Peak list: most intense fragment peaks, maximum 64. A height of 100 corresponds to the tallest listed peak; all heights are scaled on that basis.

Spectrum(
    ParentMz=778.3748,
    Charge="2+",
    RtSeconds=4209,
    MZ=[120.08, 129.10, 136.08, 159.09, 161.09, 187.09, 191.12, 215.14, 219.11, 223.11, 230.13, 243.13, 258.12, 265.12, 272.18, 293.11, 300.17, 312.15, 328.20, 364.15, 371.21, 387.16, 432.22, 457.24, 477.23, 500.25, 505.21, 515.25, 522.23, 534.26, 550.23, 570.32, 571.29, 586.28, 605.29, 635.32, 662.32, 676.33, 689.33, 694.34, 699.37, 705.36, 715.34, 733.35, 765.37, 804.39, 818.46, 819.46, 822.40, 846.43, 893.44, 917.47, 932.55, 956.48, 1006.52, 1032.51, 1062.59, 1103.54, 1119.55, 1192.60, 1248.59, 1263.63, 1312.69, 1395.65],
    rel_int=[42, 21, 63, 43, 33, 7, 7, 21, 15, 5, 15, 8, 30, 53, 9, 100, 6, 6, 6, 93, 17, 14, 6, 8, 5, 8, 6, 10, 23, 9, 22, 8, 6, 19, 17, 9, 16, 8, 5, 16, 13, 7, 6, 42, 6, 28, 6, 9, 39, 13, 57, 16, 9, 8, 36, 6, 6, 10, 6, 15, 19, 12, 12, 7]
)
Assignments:
- 161.09: y2+ +AA
- 694.34: y6+
- 765.37: y7+ +A
- 822.40: y8+ +G
- 893.44: y9+ +A
- 1006.52: y10+ +L
- 1192.60: y11+ +W
- 1263.63: y12+ +A
- 293.11: b2+ +YE
- 364.15: b3+ +A
- 550.23: b4+ +W
- 1119.55: b10+
- 1248.59: b11+ +E
- 1395.65: b12+ +F
- 676.33: y6-H2O+
- 804.39: y8-H2O+
- 689.33: b12-H2O++
- 265.12: a2+
- 522.23: a4+
- 191.12: internal-FA-CO
- 219.11: internal-FA
- 230.13: internal-AW-CO
- 258.12: internal-AW
- 272.18: internal-WL-CO
- 300.17: internal-WL
- 328.20: internal-AGAK
- 371.21: internal-AWL
- 387.16: internal-EAW
- 500.25: internal-EAWL
- 120.08: imm. F
- 136.08: imm. Y
- 159.09: imm. W
Assignment: YEAWLAGAKEEFAA
Est. probability: 99%
Close rivals: nothing close
Modified residues: none | Elemental formula: C73H102N16O22 | Calculated mass: 1554.7355 Da | Intensity explained: 71% | Observed mass: 1554.735 Da | Specificity: one end was not made by the enzyme

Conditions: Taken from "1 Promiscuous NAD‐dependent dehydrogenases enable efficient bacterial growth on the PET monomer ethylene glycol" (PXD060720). Material from Paracoccus denitrificans SD1 was analysed. Peptides were produced with trypsin as the protease. Precursors were fragmented using HCD; instrument: Orbitrap Exploris 480.